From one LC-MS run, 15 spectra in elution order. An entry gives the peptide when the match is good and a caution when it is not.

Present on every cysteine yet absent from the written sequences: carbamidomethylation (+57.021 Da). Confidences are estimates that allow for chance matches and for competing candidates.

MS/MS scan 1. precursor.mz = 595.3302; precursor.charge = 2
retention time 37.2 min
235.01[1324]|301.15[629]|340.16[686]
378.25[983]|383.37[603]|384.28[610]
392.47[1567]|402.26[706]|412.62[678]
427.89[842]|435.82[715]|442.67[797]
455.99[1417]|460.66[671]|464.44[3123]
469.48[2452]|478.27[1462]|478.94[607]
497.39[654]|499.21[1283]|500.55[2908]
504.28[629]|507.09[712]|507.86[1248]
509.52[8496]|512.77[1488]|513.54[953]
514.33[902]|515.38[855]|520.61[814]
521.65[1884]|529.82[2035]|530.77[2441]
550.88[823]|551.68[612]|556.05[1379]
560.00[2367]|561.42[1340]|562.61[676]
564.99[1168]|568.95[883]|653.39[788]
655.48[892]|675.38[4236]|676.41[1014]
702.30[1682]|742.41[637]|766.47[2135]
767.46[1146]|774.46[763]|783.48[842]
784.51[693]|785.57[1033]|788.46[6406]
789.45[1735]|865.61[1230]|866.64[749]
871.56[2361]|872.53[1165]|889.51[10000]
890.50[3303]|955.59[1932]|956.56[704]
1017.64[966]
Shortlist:
1. ATKTLNRGISE | very strong, 99%
Elemental formula: C49H88N16O18
Bonds covered: 8 of 10
Protein's organism: Schizosaccharomyces pombe
Neutral mass: 1188.646 Da
Order not shown by the fragments: G8-I9, S10-E11
Explained peaks: y8 = 889.51; y9 2+ = 509.52; y7 = 788.46; y6 = 675.38; y8 isotope = 890.50; y10 2+ = 560.00; b9 = 955.59; y7 isotope = 789.45; y5 = 561.42; y2 = 235.01; b7 = 785.57; y6 isotope = 676.41; y9 = 1017.64; b4 = 402.26; b9 isotope = 956.56; b5-H2O = 497.39; b3 = 301.15; b4-H2O = 384.28

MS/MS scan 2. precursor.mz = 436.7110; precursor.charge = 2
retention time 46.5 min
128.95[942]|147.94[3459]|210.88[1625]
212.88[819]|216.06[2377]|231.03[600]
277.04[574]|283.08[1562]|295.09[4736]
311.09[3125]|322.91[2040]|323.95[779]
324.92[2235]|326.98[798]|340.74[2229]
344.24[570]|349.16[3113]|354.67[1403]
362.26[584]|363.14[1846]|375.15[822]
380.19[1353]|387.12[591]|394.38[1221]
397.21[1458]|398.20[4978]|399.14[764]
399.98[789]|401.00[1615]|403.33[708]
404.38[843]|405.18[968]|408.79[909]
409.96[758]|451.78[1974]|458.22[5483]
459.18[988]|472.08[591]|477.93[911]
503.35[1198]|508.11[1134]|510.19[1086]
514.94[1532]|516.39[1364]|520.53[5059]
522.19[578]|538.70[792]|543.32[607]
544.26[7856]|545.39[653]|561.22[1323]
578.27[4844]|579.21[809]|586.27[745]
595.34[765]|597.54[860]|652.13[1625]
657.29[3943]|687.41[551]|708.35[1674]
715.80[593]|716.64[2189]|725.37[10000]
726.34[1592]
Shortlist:
1. SKAQYFE | strong, 90%
Elemental formula: C40H57N9O13
Bonds covered: 5 of 6
Protein's organism: Schizosaccharomyces pombe
Neutral mass: 871.407 Da
Order not shown by the fragments: S1-K2
Explained peaks: b6 = 725.37; y3 = 458.22; b4-NH3 = 398.20; b5 = 578.27; y2 = 295.09; y5 = 657.29; y1 = 147.94; b2 = 216.06; b6-NH3 = 708.35; b6 isotope = 726.34; b4-H2O = 397.21; b5-NH3 = 561.22; y3 isotope = 459.18; b5 isotope = 579.21; b4-NH3 isotope = 399.14; y4 = 586.27; y2-H2O = 277.04

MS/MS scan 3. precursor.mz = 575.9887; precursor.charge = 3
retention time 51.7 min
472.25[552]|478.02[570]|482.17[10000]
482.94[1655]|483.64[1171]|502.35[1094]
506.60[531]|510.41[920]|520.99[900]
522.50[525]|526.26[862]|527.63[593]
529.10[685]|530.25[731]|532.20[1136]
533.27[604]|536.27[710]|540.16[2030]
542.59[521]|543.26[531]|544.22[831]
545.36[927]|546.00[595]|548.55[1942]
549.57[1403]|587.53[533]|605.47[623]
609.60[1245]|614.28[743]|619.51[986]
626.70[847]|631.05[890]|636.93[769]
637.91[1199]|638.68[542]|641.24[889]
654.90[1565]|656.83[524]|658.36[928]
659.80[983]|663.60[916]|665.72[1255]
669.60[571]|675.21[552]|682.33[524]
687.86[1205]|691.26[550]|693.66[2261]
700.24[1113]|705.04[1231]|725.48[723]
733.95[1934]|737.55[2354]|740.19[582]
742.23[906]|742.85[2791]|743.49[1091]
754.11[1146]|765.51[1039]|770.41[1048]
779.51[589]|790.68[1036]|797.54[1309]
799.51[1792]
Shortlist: no confident match
Neutral mass: 1724.944 Da

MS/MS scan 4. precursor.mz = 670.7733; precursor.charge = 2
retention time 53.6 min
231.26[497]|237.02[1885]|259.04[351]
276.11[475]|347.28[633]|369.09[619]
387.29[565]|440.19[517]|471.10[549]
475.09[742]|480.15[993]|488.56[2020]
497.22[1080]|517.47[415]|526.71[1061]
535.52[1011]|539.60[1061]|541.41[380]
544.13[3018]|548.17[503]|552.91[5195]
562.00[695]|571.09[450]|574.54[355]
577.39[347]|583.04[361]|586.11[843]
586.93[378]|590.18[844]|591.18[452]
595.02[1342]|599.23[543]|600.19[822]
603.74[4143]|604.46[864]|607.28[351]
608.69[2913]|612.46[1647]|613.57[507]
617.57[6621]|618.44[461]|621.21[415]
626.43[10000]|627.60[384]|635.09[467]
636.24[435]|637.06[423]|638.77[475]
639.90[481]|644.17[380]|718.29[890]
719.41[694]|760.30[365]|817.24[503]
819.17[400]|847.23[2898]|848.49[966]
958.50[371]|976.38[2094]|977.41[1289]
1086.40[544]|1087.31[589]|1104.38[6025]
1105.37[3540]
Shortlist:
1. SSYHDQEEQFA | very strong, 99%
Elemental formula: C57H77N15O23
Bonds covered: 7 of 10
Protein's organism: Schizosaccharomyces pombe
Neutral mass: 1339.532 Da
Order not shown by the fragments: S1-H4
Explained peaks: b10 2+ = 626.43; b9 = 1104.38; b9 2+ = 552.91; b9 isotope = 1105.37; b7 = 847.23; b8 = 976.38; b8 2+ = 488.56; y2 = 237.02; b8 isotope = 977.41; b6 = 718.29; b5 = 590.18; b4 = 475.09; b9-NH3 = 1087.31; b9-H2O = 1086.40

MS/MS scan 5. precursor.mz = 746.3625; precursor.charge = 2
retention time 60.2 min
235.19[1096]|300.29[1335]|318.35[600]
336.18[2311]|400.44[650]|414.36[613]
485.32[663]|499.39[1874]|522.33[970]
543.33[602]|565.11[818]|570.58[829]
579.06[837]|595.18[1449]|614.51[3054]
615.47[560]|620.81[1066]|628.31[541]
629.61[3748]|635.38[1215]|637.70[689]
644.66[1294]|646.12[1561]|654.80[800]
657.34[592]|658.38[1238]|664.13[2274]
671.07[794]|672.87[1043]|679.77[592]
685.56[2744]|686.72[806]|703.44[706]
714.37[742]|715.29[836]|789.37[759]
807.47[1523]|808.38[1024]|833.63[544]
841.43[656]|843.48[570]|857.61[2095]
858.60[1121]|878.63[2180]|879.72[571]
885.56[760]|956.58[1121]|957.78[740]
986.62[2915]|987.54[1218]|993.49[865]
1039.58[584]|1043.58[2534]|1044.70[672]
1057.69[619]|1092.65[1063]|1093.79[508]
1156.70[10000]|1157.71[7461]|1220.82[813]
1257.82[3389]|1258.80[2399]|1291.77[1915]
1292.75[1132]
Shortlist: no reliable match
Neutral mass: 1490.710 Da

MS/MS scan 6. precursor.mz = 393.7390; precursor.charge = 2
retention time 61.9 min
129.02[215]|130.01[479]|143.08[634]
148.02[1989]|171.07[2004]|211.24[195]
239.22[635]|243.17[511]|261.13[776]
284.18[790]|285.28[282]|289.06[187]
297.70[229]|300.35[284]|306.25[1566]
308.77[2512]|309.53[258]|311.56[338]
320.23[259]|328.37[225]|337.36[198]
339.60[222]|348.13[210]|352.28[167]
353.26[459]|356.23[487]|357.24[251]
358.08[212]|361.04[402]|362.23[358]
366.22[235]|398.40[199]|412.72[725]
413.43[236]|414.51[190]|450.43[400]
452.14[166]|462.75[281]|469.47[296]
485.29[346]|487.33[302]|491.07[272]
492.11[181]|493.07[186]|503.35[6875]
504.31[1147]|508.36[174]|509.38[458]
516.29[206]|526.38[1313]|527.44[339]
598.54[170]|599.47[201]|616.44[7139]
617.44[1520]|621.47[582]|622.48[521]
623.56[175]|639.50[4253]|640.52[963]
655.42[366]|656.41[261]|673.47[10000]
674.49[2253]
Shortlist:
1. LGLNKLE | strong, 95%
Elemental formula: C35H63N9O11
Bonds covered: 5 of 6
Protein's organism: Schizosaccharomyces pombe
Neutral mass: 785.463 Da
Order not shown by the fragments: N4-K5
Explained peaks: y6 = 673.47; y5 = 616.44; y4 = 503.35; b6 = 639.50; y5 2+ = 308.77; y6 isotope = 674.49; b2 = 171.07; y1 = 148.02; y5 isotope = 617.44; b5 = 526.38; y4 isotope = 504.31; b6 isotope = 640.52; b3 = 284.18; y2 = 261.13; a2 = 143.08; b6-H2O = 621.47; b5-NH3 = 509.38; y6-H2O = 655.42; y4-H2O = 485.29; b5 isotope = 527.44; b5-H2O = 508.36

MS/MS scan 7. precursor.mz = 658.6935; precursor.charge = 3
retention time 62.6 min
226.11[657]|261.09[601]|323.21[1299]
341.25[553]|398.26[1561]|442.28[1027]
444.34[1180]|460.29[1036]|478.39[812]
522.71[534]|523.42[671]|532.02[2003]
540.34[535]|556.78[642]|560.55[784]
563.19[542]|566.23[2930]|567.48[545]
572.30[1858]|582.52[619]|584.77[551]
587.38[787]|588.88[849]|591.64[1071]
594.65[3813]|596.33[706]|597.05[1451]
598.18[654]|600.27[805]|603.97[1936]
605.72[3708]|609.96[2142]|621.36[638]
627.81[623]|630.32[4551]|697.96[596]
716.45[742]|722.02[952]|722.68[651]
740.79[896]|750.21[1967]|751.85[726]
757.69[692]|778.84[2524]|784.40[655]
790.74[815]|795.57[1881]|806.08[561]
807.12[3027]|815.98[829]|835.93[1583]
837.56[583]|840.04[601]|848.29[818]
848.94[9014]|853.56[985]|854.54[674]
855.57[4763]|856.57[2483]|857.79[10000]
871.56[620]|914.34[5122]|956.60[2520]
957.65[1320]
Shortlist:
1. SEARFSKKQPVPSLGTIE | strong, 95%
Elemental formula: C87H144N24O28
Bonds covered: 8 of 17
Protein's organism: Schizosaccharomyces pombe
Neutral mass: 1973.059 Da
Order not shown by the fragments: S1-R4, F5-Q9, P10-V11, P12-S13
Explained peaks: b16 2+ = 857.79; b17 2+ = 914.34; b11 2+ = 630.32; b15 2+ = 807.12; b14 2+ = 778.84; b17 3+ = 609.96; b9 2+ = 532.02; b4 = 444.34; b13 2+ = 722.02; y7 = 716.45

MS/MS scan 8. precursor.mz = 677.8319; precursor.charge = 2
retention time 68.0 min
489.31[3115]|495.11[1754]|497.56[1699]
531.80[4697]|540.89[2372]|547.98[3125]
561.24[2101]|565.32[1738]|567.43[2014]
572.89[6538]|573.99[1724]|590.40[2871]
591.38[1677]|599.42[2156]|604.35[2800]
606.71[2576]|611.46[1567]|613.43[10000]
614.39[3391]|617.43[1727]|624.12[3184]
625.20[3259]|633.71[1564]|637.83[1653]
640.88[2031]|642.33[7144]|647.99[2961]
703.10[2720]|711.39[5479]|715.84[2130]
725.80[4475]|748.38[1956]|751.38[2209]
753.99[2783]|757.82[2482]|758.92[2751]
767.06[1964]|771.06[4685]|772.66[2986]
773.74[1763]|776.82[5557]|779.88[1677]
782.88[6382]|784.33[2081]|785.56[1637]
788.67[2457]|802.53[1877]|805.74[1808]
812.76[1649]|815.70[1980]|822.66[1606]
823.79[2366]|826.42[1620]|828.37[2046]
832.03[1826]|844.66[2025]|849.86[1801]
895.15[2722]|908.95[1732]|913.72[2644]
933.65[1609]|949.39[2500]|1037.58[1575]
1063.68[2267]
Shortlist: unassigned
Neutral mass: 1353.649 Da

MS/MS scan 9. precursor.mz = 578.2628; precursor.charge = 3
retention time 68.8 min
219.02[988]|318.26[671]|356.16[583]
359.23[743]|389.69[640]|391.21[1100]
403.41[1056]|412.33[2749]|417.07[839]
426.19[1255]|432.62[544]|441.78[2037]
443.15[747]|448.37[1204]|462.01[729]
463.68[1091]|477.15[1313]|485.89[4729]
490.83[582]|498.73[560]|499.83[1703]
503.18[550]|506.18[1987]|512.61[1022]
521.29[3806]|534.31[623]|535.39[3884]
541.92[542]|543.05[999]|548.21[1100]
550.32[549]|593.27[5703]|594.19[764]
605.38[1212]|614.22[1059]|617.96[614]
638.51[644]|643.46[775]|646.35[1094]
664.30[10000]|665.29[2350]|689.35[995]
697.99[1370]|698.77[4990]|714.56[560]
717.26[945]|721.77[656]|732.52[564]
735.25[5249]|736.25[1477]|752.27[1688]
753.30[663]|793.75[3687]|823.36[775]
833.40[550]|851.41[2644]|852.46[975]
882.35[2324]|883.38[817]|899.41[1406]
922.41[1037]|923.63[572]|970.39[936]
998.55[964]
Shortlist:
1. VM(+15.99)KDDFVFAASDDKE | very strong, 99%
Elemental formula: C75H113N17O28S
Bonds covered: 8 of 14
Protein's organism: Schizosaccharomyces pombe
Neutral mass: 1731.767 Da
Order not shown by the fragments: V1-F6, D13-K14
Explained peaks: y6 = 664.30; y5 = 593.27; y7 = 735.25; b9 2+ = 535.39; b14 2+ = 793.75; b7 = 851.41; y6 isotope = 665.29; y8 = 882.35; y8 2+ = 441.78; y4 = 506.18; b8 2+ = 499.83; b6 = 752.27; y7 isotope = 736.25; b7 2+ = 426.19; b11-H2O 2+ or b5 = 605.38; y3 = 391.21; y6-H2O = 646.35; b11 2+ = 614.22; b7 isotope = 852.46; b8 = 998.55; y8 isotope = 883.38; y5 isotope = 594.19; y7-H2O 2+ = 359.23; b6 isotope = 753.30; b7-H2O = 833.40

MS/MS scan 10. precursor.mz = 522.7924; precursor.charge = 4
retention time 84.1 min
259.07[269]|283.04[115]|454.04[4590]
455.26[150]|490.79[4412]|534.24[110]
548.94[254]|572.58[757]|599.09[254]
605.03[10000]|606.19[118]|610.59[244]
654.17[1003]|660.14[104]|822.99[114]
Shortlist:
1. (+42.01)-SFPASTHVYIAKIIGKKGE | strong, 85%
Elemental formula: C97H154N24O27
Bonds covered: 5 of 18
Protein's organism: Schizosaccharomyces pombe
Neutral mass: 2087.140 Da
Order not shown by the fragments: S5-V8, Y9-E19
Explained peaks: y17 3+ = 605.03; y18 3+ = 654.17; y16 3+ = 572.58; b2-H2O = 259.07; y15 3+ = 548.94; y11 2+ = 610.59

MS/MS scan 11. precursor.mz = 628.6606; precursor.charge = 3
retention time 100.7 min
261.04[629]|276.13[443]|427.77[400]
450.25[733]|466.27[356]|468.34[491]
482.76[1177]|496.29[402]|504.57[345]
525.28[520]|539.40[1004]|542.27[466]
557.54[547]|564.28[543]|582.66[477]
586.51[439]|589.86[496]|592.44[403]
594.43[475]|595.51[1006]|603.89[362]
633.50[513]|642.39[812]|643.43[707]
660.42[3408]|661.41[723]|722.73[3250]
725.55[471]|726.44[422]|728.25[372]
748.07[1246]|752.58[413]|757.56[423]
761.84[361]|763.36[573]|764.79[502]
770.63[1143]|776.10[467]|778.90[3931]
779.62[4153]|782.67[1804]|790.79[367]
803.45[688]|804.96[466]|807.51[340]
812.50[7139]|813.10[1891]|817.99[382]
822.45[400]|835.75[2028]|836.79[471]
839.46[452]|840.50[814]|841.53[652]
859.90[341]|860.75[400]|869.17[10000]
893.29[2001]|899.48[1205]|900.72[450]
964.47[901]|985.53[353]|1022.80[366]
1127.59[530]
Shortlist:
1. FQLTGIPPMPRGQAELE | strong, 90%
Elemental formula: C84H134N22O25S
Bonds covered: 7 of 16
Protein's organism: Schizosaccharomyces pombe
Neutral mass: 1882.960 Da
Order not shown by the fragments: F1-Q2, L3-I6, P10-A14, L16-E17
Explained peaks: y16 2+ or b16 2+ = 869.17; b15 2+ = 812.50; b6 = 660.42; b14 2+ = 748.07; y8 = 899.48; b6-H2O = 642.39; y8 2+ = 450.25; b6 isotope = 661.41; y2 = 261.04; y10 2+ = 564.28; y10 = 1127.59; y15 2+ = 804.96; b2 = 276.13; b7 = 757.56; b8 2+ = 427.77; b9 = 985.53

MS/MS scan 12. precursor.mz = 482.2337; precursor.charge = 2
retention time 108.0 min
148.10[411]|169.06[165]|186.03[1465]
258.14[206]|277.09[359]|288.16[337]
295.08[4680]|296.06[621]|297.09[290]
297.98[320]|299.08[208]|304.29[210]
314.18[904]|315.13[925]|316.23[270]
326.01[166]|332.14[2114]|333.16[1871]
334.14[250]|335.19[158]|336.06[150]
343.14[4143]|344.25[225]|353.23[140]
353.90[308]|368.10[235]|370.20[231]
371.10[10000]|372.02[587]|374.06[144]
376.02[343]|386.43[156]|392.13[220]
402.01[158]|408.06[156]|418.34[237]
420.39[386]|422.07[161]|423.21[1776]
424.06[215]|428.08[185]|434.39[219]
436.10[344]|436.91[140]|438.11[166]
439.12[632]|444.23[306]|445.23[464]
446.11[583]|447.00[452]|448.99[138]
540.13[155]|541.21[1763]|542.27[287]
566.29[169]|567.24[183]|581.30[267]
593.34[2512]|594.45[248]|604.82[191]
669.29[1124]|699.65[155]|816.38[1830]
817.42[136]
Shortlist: unknown
Neutral mass: 962.453 Da

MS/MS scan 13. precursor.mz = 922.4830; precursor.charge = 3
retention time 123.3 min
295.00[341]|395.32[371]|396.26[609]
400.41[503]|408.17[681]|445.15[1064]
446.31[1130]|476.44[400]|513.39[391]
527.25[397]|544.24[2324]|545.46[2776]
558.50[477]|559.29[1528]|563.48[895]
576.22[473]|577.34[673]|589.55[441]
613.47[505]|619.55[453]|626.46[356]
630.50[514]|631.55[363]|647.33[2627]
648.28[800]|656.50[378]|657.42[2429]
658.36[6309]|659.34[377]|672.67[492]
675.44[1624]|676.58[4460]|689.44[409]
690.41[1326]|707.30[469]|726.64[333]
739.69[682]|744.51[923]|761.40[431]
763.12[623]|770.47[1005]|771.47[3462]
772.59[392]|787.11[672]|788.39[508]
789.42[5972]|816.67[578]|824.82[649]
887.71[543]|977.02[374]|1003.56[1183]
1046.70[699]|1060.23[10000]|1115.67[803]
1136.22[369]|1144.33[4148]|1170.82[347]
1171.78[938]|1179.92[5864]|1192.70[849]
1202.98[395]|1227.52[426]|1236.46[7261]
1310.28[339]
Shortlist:
1. VLGILQDPAMQAILGQARENPAALM(+15.99)E | strong, 90%
Elemental formula: C119H201N33O38S2
Bonds covered: 6 of 25
Protein's organism: Schizosaccharomyces pombe
Neutral mass: 2764.427 Da
Order not shown by the fragments: V1-Q16, A17-E19, P21-A22, M25-E26
Explained peaks: b20 2+ = 1060.23; b24 2+ = 1236.46; b23 2+ = 1179.92; b22 2+ = 1144.33; y6 = 647.33; y10 2+ = 559.29; y6 isotope = 648.28; y3 = 408.17; y7 = 761.40; y2 = 295.00

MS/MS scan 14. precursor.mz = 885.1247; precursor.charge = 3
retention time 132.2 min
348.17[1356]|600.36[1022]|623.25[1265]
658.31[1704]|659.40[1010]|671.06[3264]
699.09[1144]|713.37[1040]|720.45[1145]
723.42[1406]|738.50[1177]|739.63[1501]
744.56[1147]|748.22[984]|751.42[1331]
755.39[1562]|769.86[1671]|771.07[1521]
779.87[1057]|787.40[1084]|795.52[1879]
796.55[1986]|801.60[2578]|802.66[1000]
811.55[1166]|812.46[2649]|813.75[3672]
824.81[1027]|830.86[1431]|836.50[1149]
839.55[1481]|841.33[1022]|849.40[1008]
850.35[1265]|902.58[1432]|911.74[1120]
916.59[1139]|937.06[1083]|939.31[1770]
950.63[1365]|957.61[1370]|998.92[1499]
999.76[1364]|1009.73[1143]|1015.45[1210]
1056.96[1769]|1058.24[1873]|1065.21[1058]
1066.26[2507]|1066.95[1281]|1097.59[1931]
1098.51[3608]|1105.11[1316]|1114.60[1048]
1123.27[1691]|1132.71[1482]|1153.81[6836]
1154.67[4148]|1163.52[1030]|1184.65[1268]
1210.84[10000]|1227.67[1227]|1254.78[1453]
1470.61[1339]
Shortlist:
1. VLSNWIVSVDNLESPVDPELVISE | strong, 90%
Elemental formula: C119H189N27O41
Bonds covered: 8 of 23
Protein's organism: Schizosaccharomyces pombe
Neutral mass: 2652.352 Da
Order not shown by the fragments: V1-W5, S8-N11, P15-V21, I22-E24
Explained peaks: b21 2+ = 1153.81; b12 2+ = 671.06; b7 = 812.46; y10 = 1097.59; b7-NH3 = 795.52; y3 = 348.17; y11 = 1184.65; b11 = 1227.67; b6 = 713.37; b5 = 600.36

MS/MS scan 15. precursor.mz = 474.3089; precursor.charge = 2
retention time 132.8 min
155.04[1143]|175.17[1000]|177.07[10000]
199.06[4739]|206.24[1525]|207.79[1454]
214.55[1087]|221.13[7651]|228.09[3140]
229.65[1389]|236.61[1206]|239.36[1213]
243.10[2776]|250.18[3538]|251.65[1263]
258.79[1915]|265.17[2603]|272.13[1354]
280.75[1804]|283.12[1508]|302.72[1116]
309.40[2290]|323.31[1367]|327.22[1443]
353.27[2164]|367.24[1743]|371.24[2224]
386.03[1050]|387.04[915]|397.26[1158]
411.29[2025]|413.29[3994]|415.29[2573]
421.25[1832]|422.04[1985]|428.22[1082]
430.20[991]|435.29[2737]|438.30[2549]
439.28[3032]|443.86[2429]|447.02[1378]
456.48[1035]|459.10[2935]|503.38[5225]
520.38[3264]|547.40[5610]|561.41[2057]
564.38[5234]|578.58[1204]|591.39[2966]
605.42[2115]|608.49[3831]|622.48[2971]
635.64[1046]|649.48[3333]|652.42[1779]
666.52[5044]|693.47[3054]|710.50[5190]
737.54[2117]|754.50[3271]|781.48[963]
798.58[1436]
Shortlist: no peptide assigned
Neutral mass: 946.603 Da

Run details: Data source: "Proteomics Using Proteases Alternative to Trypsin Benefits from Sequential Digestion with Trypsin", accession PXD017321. Material from Schizosaccharomyces pombe OY26 was analysed. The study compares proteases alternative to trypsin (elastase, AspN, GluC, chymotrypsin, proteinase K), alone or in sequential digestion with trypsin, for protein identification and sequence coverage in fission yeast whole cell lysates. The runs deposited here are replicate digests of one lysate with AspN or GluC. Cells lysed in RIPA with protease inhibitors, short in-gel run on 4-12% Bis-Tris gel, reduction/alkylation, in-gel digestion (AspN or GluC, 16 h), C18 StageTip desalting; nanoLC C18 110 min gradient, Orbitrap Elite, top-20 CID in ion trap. Conditions of this sample: strain: oy26; material: whole cell lysate; extract: in-gel digest with GluC. Digested with Glu-C. Instrument used: LTQ Orbitrap Elite. Fragmentation used: CID. MS2 resolution: low (0.5 m/z tolerance).